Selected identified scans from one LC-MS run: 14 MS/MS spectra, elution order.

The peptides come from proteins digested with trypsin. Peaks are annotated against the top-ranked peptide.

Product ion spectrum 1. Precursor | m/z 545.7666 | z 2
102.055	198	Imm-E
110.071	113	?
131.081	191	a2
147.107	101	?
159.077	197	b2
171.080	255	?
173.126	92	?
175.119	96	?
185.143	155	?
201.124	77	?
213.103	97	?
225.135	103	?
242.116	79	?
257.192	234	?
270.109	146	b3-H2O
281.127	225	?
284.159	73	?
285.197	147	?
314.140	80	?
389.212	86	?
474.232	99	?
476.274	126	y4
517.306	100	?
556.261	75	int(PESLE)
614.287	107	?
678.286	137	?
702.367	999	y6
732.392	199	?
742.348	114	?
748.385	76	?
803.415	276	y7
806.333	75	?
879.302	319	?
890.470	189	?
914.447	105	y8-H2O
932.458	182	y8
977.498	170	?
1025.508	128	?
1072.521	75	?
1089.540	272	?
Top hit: GTETPESLEK, 90%
Modified residues: none; Share of listed intensity explained: 38%; Observed mass: 1089.519 Da; Residues the ladder does not order: G1-T2, P5-E6, S7-K10

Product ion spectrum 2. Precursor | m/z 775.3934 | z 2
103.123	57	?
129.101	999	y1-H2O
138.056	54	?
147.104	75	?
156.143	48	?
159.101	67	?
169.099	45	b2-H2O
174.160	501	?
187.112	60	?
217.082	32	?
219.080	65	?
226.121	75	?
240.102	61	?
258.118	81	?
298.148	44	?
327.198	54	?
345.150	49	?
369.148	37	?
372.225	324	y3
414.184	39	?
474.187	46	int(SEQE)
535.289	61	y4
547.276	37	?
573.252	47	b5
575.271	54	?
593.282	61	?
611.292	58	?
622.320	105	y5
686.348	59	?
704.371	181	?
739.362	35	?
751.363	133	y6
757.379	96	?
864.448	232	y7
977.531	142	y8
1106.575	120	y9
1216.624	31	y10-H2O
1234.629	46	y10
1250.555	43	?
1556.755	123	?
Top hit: VSEQEILESYPQK, 99%
Modified residues: none; Share of listed intensity explained: 52%; Observed mass: 1548.772 Da; Residues the ladder does not order: V1-E3, P11-K13

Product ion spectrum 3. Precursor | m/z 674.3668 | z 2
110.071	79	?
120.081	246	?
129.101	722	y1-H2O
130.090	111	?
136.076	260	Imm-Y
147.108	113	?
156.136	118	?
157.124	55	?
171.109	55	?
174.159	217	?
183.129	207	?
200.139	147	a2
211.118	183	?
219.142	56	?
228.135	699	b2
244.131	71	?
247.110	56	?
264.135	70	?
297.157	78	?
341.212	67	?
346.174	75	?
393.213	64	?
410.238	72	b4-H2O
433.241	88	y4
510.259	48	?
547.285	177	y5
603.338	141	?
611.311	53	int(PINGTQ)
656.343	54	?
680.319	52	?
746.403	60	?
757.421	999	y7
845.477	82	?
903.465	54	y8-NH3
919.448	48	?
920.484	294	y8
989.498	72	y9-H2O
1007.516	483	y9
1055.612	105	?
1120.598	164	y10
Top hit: LNISYPINGTQK, 99%
Modified residues: none; Share of listed intensity explained: 63%; Observed mass: 1346.719 Da; Residues the ladder does not order: L1-N2, P6-I7, G9-K12

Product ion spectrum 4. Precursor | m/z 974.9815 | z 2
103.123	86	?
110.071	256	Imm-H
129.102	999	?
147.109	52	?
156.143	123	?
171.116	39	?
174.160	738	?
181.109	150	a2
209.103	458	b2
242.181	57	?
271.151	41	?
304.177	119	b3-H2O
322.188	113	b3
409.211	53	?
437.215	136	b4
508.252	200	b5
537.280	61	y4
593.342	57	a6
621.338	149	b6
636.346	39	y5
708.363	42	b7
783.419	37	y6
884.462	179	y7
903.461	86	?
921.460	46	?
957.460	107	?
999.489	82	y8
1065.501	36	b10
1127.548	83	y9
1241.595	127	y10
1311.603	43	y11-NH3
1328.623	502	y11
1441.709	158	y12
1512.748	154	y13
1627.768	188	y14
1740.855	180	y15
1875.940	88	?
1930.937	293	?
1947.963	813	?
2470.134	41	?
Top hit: HAIDAISNQDTFVQAYR, 99%
Modified residues: none; Share of listed intensity explained: 49%; Observed mass: 1947.948 Da; Residues the ladder does not order: H1-A2, Q14-R17

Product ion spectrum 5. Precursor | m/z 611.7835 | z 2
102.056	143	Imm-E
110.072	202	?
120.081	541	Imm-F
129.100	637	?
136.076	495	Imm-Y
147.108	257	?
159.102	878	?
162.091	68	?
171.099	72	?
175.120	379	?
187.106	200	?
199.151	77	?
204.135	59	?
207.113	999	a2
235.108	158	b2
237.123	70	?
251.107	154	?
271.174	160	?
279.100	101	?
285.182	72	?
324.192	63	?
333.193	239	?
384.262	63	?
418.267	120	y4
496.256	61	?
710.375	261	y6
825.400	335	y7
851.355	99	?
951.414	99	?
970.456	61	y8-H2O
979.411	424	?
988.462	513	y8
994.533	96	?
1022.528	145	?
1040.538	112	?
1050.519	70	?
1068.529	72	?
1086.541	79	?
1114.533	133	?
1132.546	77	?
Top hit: SFYDYEGTLK, 90%
Modified residues: none; Share of listed intensity explained: 41%; Observed mass: 1221.552 Da; Residues the ladder does not order: S1-F2, Y5-E6, G7-K10

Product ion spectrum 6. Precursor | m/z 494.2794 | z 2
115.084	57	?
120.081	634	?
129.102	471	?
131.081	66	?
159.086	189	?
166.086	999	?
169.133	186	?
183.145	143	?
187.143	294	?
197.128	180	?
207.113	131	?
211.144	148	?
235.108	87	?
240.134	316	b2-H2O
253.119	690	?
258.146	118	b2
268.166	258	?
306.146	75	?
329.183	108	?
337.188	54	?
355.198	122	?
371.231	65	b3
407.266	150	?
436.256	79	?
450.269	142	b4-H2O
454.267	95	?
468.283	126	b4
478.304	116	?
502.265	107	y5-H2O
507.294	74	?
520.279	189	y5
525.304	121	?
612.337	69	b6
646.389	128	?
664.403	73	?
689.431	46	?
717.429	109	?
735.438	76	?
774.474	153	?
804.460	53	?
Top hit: KEIPSGLLM, 95%
Modified residues: none; Share of listed intensity explained: 16%; Observed mass: 986.544 Da; Residues the ladder does not order: K1-E2, S5-G6, L7-M9

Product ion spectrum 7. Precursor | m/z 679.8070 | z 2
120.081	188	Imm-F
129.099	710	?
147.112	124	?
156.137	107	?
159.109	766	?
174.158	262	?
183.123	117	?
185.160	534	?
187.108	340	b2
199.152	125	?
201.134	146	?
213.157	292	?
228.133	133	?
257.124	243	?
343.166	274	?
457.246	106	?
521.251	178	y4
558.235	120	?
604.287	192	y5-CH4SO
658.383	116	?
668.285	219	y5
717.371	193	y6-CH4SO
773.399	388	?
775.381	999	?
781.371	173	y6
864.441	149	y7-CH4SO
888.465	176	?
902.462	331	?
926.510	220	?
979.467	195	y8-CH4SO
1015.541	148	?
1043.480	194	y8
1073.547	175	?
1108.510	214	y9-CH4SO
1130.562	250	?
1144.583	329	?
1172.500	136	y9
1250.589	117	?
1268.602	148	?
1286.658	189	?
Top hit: SVEDFLM[+15.9949]AM[+15.9949]QR, 90%
Modified residues: oxidation on M7 and oxidation on M9; Share of listed intensity explained: 24%; Observed mass: 1357.599 Da; Residues the ladder does not order: S1-V2, D4-F5, A8-R11

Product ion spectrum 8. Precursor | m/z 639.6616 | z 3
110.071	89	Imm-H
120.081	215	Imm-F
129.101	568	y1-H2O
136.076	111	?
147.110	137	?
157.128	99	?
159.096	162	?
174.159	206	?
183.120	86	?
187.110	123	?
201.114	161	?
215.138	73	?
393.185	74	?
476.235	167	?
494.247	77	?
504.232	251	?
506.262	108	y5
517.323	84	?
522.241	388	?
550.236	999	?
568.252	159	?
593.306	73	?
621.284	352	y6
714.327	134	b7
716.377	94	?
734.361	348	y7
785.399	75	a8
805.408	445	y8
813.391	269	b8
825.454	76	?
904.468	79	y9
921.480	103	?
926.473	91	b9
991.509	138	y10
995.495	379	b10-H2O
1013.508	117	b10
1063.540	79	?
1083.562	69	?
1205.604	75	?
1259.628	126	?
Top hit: FVGHTGDVLSVAIDANSSK, 90%
Modified residues: none; Share of listed intensity explained: 46%; Observed mass: 1915.963 Da; Residues the ladder does not order: F1-D7, A15-K19

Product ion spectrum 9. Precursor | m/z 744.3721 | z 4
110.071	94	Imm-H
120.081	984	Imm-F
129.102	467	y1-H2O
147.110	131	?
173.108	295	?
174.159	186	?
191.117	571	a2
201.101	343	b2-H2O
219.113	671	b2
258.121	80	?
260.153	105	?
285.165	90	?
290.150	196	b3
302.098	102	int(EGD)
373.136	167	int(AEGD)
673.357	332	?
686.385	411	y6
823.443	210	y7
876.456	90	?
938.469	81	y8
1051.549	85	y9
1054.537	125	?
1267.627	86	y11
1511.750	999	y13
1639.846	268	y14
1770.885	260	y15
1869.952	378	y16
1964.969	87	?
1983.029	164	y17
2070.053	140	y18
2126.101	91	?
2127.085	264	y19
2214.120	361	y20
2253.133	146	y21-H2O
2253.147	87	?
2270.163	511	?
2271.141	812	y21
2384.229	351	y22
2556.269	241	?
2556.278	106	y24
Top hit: FAAEGDIGSGSIVMKPFTDLDHPQNSIK, 99%
Modified residues: none; Share of listed intensity explained: 78%; Observed mass: 2973.459 Da; Residues the ladder does not order: F1-A2, G5-D6, P16-F17, T18-D19, P23-K28

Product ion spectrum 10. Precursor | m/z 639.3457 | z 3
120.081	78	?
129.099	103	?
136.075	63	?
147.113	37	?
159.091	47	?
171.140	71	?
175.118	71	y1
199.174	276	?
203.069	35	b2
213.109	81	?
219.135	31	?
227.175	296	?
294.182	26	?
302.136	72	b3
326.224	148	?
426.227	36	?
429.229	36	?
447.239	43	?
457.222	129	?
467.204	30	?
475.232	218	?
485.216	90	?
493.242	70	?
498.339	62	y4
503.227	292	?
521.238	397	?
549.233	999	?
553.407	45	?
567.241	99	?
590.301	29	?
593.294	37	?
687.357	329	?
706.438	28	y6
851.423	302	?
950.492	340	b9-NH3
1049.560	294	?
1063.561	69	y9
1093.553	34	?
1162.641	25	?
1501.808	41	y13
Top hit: SDVIPDLLNDQAHPILR, 90%
Modified residues: none; Share of listed intensity explained: 13%; Observed mass: 1915.015 Da; Residues the ladder does not order: S1-D2, P5-L8, N9-Q11, A12-H13, P14-L16

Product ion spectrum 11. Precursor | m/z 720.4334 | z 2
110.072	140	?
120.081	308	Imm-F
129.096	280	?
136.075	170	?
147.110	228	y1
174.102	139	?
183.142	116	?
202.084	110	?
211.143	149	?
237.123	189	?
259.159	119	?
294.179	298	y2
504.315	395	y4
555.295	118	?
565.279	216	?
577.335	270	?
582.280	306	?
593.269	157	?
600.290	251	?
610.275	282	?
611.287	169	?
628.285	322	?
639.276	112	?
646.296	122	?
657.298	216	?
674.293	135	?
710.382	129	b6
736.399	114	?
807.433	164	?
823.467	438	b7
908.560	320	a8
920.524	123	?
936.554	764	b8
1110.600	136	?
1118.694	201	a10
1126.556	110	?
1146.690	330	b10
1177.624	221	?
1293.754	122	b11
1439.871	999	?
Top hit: VRPVEELIPLFK, 90%
Modified residues: none; Share of listed intensity explained: 37%; Observed mass: 1438.852 Da; Residues the ladder does not order: V1-E6, P9-L10
Probable co-eluting peptide: TYGAELASVDFLR, 2+, precursor 721.37. Ions: 736.399 y6, 807.433 y7, 920.524 y8, 1177.624 y11

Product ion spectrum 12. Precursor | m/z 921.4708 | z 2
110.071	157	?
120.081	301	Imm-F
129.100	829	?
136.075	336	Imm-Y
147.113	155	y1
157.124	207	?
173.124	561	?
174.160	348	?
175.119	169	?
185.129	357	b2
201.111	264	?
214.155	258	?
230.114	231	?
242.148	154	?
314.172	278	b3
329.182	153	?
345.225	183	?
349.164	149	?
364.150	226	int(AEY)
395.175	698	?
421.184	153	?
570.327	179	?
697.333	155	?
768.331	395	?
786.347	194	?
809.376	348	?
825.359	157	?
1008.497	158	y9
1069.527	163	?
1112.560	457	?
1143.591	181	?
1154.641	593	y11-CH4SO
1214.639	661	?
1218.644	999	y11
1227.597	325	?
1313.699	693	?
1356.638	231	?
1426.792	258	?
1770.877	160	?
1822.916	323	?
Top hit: IAEYFPLDSTIQGM[+15.9949]LK, 90%
Modified residues: oxidation on M14; Share of listed intensity explained: 27%; Observed mass: 1840.927 Da; Residues the ladder does not order: I1-A2, Y4-F5, P6-L7, D8-L15

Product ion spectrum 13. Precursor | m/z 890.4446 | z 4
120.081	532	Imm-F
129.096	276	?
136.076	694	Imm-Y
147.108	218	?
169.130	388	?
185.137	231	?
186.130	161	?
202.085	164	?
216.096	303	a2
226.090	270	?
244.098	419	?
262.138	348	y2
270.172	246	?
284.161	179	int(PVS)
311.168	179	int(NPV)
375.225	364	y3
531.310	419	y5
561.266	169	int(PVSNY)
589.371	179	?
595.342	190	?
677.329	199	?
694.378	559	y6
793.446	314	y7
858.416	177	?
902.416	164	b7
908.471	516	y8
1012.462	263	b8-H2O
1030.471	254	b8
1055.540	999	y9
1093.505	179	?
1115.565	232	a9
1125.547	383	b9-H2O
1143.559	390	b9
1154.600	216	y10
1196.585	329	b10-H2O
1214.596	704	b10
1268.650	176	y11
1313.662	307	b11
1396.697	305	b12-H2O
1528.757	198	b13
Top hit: ENLFFNHQLAVTNPVSNYTTNVFDVYGVIDK, 99%
Modified residues: none; Share of listed intensity explained: 74%; Observed mass: 3557.749 Da; Residues the ladder does not order: E1-H7, T12-N13, P14-T20, G27-V28, D30-K31

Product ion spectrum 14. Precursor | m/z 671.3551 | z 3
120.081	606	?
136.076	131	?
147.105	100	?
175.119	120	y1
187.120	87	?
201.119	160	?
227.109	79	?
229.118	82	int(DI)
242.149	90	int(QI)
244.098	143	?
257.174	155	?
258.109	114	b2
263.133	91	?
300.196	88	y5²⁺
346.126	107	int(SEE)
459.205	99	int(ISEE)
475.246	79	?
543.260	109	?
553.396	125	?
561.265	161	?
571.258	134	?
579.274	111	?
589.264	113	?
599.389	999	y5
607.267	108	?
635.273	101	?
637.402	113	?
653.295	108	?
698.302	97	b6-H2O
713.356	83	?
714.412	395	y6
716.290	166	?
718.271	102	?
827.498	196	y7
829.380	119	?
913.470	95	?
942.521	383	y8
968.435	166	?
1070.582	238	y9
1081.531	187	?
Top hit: EQISEEILQDIDPTLLR, 99%
Modified residues: none; Share of listed intensity explained: 45%; Observed mass: 2011.043 Da; Residues the ladder does not order: E1-Q2, I3-L8, P13-L16